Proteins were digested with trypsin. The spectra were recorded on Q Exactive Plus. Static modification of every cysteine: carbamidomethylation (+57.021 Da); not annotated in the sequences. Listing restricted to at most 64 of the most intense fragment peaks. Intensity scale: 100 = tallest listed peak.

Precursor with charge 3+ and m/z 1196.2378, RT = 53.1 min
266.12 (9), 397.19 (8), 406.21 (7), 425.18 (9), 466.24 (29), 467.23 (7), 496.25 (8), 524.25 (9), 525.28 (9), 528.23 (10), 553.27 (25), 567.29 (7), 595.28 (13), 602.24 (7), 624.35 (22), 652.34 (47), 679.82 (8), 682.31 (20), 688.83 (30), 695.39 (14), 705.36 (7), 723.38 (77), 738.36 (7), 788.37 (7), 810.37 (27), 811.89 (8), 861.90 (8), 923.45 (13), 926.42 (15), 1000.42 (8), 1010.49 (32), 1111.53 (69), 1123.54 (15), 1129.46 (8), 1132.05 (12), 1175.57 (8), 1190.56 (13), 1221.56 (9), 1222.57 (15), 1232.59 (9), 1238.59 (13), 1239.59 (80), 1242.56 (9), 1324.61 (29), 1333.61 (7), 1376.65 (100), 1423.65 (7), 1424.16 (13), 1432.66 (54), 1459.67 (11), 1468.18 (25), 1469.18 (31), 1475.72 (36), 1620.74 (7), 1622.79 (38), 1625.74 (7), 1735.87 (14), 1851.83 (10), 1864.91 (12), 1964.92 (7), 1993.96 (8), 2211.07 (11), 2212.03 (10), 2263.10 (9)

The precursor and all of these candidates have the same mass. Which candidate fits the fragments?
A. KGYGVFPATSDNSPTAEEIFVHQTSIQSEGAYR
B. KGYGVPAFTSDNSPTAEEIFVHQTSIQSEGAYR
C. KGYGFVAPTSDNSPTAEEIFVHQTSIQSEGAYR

Option C, KGYGFVAPTSDNSPTAEEIFVHQTSIQSEGAYR. The counts of b and y ions that match are 33 for A, 31 for B and 36 for C.

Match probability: 99%
Annotation:
266.12 internal-HQ
406.21 b4
425.18 internal-GYGF
466.24 y4
496.25 b10-NH3²⁺
525.28 a5
528.23 internal-PTAEE
553.27 b5
595.28 y5
602.24 internal-PTSDNS
624.35 a6
652.34 b6
679.82 y12-H2O²⁺
682.31 y6
688.83 y12²⁺
695.39 a7
705.36 b7-H2O
723.38 b7
738.36 y13²⁺
788.37 b16-H2O²⁺
810.37 y7
811.89 y14²⁺
861.90 b17²⁺
923.45 y8
926.42 b18²⁺
1010.49 y9
1111.53 y10
1123.54 b11
1132.05 y20²⁺
1175.57 y21²⁺
1190.56 prec-NH3³⁺
1222.57 y11-NH3
1232.59 y22²⁺
1238.59 b23²⁺
1239.59 y11
1324.61 b13
1333.61 y24²⁺
1376.65 y12
1423.65 y26-H2O²⁺
1424.16 y26-NH3²⁺
1432.66 y26²⁺
1459.67 y27-NH3²⁺
1468.18 y27²⁺
1475.72 y13
1622.79 y14
1735.87 y15
1851.83 b18
1864.91 y16
1964.92 b19
1993.96 y17
2211.07 b21
2263.10 y20